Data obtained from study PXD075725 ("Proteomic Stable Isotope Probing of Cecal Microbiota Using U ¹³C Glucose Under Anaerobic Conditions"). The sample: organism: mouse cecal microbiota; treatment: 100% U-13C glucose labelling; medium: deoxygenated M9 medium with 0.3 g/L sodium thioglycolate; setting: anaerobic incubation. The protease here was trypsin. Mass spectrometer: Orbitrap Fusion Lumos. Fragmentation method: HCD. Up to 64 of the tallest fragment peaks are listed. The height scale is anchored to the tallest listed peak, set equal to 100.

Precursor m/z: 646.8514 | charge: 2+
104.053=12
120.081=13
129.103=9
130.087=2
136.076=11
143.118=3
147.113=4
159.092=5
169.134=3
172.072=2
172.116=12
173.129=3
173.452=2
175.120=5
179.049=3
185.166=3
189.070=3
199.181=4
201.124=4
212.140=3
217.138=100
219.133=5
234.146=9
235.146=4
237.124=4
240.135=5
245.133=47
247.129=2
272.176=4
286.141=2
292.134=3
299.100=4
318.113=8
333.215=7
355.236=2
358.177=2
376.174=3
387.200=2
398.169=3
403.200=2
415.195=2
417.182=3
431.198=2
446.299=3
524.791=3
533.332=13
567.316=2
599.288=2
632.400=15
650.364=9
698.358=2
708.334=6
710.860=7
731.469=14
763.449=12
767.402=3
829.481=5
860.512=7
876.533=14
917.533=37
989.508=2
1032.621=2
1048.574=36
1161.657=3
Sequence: MLMGEVVSIVSK
Estimated confidence: 99%
PTMs: none; Formula: C56H101N13O17S2; Error: +0.2 ppm; Intensity explained: 66%; Cleavages seen: 11 of 11; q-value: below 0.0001; Observed mass: 1291.688 Da
Explained peaks: 104.053 is imm(M) | 129.103 is y1-H2O | 130.087 is y1-NH3 | 147.113 is y1 | 173.129 is internal SI-CO | 189.070 is internal MG | 201.124 is internal SI | 217.138 is a2 | 234.146 is y2 | 245.133 is b2 | 286.141 is internal GEV | 318.113 is internal MGE | 333.215 is y3 | 376.174 is b3 | 417.182 is internal MGEV | 431.198 is internal LMGE | 446.299 is y4 | 524.791 is y10++ | 533.332 is y5 | 632.400 is y6 | 731.469 is y7 | 860.512 is y8 | 917.533 is y9 | 1048.574 is y10 | 1161.657 is y11